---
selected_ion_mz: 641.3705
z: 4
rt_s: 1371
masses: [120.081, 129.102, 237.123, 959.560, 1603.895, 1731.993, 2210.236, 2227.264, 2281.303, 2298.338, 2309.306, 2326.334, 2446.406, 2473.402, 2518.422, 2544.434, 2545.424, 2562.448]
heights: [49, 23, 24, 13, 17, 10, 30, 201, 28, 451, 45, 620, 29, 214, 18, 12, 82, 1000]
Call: [Acetyl]-SSKRTKTKTKKRPQRATSNVFA, probability 60%
Annotation:
  120.081 imm F
  237.123 y2
  959.560 b8
  1603.895 y14
  1731.993 y15
  2210.236 b19-17
  2227.264 b19
  2298.338 a20
  2309.306 b20-17
  2326.334 b20
  2473.402 b21
  2562.448 precursor

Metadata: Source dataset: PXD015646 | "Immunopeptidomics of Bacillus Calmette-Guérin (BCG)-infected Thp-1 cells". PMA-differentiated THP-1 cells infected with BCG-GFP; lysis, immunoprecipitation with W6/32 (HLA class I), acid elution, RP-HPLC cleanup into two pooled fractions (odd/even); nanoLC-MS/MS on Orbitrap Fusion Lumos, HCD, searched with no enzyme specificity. Sample conditions: organism: Homo sapiens infected with Mycobacterium bovis BCG; strain: THP-1; material: macrophage-like cells (PMA-differentiated); treatment: infection with BCG-GFP; extract: HLA class I-bound peptides (W6/32 immunoprecipitation); fraction: pooled even HPLC fractions. No protease was added before measurement. Spectrometer: Orbitrap Fusion Lumos.